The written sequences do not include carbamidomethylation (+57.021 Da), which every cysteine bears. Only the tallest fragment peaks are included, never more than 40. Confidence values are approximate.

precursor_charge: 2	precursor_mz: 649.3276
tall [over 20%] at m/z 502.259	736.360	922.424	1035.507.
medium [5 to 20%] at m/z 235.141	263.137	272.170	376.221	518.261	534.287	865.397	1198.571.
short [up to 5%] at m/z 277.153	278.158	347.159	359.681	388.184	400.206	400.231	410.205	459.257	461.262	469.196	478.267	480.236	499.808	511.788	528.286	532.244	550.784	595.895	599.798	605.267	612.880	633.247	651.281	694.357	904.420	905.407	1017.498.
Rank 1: VYLGESFTEPR, 99%
Share of listed intensity explained: 82%; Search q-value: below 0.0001; Observed mass: 1296.641 Da; Order taken from the database: S6-F7, T8-E9, P10-R11
Peak labels:
235.141: a2
263.137: b2
272.170: y2
277.153: internal YL
359.681: y6-H2O 2+
376.221: b3
502.259: y4
518.261: y9 2+
736.360: y6
865.397: y7
904.420: y8-H2O
905.407: y8-NH3
922.424: y8
1017.498: y9-H2O
1035.507: y9
1198.571: y10

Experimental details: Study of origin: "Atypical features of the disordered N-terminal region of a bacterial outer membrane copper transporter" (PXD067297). The origin of the sample is Caulobacter vibrioides NA1000. Sample details: strain: NA1000; medium: PYE. Proteins were proteolysed with trypsin. Mass spectrometer: timsTOF Pro.